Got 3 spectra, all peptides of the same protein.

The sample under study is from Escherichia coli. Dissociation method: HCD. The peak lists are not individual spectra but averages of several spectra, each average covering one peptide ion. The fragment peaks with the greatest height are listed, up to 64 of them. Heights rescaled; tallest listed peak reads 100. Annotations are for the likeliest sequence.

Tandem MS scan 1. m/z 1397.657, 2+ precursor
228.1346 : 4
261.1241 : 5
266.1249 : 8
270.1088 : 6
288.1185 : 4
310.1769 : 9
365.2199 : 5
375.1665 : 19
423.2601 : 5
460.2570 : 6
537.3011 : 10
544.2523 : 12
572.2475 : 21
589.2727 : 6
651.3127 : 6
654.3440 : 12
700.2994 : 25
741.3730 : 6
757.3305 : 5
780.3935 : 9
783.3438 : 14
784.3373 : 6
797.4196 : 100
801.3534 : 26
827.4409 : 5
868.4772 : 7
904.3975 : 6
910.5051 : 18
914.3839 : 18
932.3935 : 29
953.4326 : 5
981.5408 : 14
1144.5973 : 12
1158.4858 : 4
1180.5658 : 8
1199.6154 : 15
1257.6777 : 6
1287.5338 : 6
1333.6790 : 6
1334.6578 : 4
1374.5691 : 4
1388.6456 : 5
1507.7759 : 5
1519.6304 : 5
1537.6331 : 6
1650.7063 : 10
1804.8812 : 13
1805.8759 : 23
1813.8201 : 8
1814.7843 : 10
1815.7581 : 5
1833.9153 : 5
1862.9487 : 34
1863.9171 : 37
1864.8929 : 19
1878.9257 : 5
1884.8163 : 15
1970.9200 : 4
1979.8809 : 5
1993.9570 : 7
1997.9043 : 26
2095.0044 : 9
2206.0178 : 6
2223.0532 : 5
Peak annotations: y2 (310.1769), y3 (423.2601), y4 (537.3011), y6 (797.4196), y7 (910.5051), y8 (981.5408), y9 (1144.5973), y10 (1257.6777), y12 (1507.7759), y15 (1862.9487), y16 (1993.9570), y18 (2223.0532), y19++ (1180.5658), b3 (288.1185), b5 (572.2475), b6 (700.2994), b7 (801.3534), b8 (932.3935), b10 (1158.4858), b11 (1287.5338), b12 (1374.5691), b13 (1537.6331), b14 (1650.7063), b16 (1884.8163), b17 (1997.9043), y6-NH3 (780.3935), y18-NH3 (2206.0178), b3-H2O (270.1088), b7-H2O (783.3438), b7-NH3 (784.3373), b8-H2O (914.3839), b13-H2O (1519.6304), b17-H2O (1979.8809), a5 (544.2523), a8 (904.3975), precursor-H2O++ (1388.6456), int NL (228.1346), int PY (261.1241), int HQ (266.1249), int PYN (375.1665), int PYNLY (651.3127)
Likeliest peptide: DTAFHQTMPEESYLYALPYNLYK - 99%

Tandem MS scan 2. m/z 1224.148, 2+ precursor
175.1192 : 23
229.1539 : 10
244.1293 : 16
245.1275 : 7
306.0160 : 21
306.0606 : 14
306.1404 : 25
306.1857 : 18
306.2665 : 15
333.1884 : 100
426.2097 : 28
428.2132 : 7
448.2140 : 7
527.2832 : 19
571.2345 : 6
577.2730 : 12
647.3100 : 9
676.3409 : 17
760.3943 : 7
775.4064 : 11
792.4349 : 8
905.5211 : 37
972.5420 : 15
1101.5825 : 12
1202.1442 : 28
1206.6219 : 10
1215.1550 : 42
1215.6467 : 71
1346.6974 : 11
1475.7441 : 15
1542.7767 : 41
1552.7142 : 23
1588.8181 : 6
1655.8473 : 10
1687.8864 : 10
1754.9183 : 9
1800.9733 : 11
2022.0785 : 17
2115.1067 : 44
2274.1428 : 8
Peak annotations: y1 (175.1192), y3 (333.1884), y4 (448.2140), y6 (647.3100), y7 (760.3943), y9 (972.5420), y10 (1101.5825), y14 (1542.7767), y15 (1655.8473), y16 (1754.9183), y19 (2022.0785), b4 (426.2097), b8 (792.4349), b9 (905.5211), b13 (1346.6974), b14 (1475.7441), b15 (1588.8181), b16 (1687.8864), b17 (1800.9733), b20 (2115.1067), y2-NH3 (245.1275), b6-NH3 (577.2730), b7-NH3 (676.3409), b8-NH3 (775.4064), precursor-H2O++ (1215.1550), precursor-NH3++ (1215.6467), int IAQD (428.2132), int PTNEE (571.2345)
Likeliest peptide: E[Glu->pyro-Glu]GTRPAVVIPTNEELVIAQDASR - 99%

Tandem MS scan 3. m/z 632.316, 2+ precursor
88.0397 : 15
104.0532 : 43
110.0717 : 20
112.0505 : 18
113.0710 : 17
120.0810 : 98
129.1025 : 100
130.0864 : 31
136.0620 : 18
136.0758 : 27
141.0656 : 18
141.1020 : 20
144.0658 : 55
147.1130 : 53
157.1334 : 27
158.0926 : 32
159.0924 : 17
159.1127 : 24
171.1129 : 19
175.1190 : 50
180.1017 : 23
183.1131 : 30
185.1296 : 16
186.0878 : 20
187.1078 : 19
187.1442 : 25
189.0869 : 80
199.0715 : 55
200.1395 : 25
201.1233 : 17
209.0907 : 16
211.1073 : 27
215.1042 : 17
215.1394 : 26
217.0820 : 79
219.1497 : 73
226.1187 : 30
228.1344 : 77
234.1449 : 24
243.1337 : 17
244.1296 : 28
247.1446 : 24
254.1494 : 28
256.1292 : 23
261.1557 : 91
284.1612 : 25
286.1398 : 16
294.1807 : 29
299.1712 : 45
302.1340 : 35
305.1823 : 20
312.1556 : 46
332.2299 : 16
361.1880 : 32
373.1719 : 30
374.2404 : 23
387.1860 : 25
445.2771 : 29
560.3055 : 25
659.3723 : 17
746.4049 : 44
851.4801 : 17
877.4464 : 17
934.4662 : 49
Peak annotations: y1 (147.1130), y2 (261.1557), y3 (374.2404), y4 (445.2771), y5 (560.3055), y6 (659.3723), y7 (746.4049), y8 (877.4464), y9 (934.4662), b2 (217.0820), b4 (387.1860), y1-H2O (129.1025), y1-NH3 (130.0864), y2-NH3 (244.1296), b2-H2O (199.0715), b3-H2O (312.1556), a1 (88.0397), a2 (189.0869), int VDA (286.1398), int AIN (299.1712), int SVD (302.1340), int SVDA (373.1719), imm. M (104.0532)
Likeliest peptide: DTLGMSVDAINK - 99%

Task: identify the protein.
Acetate kinase (ackA, P0A6A3).

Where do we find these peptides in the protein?
DTAFHQTMPEESYLYALPYNLYK (150-172), DTLGMSVDAINK (257-268), EGTRPAVVIPTNEELVIAQDASR (375-397).

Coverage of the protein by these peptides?
The covered part amounts to 58 of 400 residues (14%).